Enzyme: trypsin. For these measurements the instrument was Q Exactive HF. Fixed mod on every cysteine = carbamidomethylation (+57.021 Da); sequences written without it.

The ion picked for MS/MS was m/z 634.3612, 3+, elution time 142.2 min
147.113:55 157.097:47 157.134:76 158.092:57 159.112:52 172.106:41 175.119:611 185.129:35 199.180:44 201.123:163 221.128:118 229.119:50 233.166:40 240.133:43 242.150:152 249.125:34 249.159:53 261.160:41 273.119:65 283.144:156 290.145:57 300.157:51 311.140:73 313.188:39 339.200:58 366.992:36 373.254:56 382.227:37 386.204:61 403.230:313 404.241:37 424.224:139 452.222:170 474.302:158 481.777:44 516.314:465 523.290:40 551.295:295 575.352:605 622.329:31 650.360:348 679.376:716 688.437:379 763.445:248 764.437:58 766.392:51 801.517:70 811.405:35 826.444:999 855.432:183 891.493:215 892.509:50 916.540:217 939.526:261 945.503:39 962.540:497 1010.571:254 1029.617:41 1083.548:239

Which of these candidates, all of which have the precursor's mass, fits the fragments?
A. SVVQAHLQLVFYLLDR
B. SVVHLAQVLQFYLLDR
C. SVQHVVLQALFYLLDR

C = SVQHVVLQALFYLLDR.

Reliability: 99%
Marked peaks: 826.44 is y6 | 679.38 is y5 | 175.12 is y1 | 962.54 is b9 | 516.31 is y4 | 650.36 is b6 | 403.23 is y3 | 551.30 is b5 | 939.53 is y7 | 1010.57 is y8 | 763.45 is b7 | 891.49 is b8 | 452.22 is b4 | 201.12 is internal LD-CO | 283.14 is internal FY-CO | 242.15 is internal LQ | 424.22 is internal LFY | 157.13 is internal AL-CO | 311.14 is internal FY | 273.12 is y2-NH3 | 386.20 is y3-NH3 | 158.09 is y1-NH3 | 290.15 is y2 | 159.11 is a2 | 229.12 is internal LD | 481.78 is b9++ | 261.16 is internal LF | 233.17 is internal LF-CO | 313.19 is internal LQA | 382.23 is b7++ | 185.13 is internal AL